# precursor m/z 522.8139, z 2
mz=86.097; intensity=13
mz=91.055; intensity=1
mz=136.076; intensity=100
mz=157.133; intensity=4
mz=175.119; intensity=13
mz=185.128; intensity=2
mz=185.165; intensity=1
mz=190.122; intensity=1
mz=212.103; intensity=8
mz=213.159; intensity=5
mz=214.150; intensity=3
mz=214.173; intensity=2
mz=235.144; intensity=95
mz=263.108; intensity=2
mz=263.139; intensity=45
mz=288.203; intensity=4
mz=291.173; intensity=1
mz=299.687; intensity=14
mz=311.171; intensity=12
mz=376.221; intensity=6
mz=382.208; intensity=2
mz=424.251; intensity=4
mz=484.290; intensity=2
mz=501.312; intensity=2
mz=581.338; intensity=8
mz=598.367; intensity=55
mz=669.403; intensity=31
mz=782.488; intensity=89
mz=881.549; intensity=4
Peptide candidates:
1. YVLAPNVIR 0.50
2. YVIAPNVIR 0.50
Observed mass: 1043.613 Da
Fragment ions, assuming the first:
- Imm-Y, 136.076
- a2, 235.144
- y7, 782.488
- y5, 598.367
- b2, 263.139
- y6, 669.403
- y5^2, 299.687
- y1, 175.119
- Imm-L/I, 86.097
- internal-PNV, 311.171
- internal-PN, 212.103
- y5-17, 581.338
- b3, 376.221
- internal-VL, 213.159
- y2, 288.203
- y8, 881.549
- internal-LA-28, 157.133
- y4, 501.312
- internal-LA, 185.128
- internal-APNV, 382.208
- y4-17, 484.290
- internal-VL-28, 185.165
- y5-17^2, 291.173

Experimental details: The sample derives from Dreissena polymorpha. Peptides were produced with trypsin as the protease. Mass spectrometer: Q Exactive HF.